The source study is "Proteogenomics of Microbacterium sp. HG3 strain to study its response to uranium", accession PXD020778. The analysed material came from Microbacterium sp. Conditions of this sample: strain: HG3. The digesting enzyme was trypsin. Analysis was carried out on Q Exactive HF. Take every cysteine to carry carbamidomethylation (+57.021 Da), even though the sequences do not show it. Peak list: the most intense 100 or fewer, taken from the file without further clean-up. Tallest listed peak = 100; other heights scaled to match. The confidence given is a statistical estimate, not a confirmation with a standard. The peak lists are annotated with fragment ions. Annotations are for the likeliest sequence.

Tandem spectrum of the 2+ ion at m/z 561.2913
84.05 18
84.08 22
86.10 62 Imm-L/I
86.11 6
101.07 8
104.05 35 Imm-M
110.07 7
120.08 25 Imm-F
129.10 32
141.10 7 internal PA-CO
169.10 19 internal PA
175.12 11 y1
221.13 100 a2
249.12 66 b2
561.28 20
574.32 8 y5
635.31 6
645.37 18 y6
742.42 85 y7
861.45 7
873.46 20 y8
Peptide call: TFMPALNATR
ID confidence: high
Mods: none
Calculated mass: 1120.5699 Da
Backbone bonds with an ion: 5 of 9
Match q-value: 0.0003
Precursor neutral mass: 1120.568 Da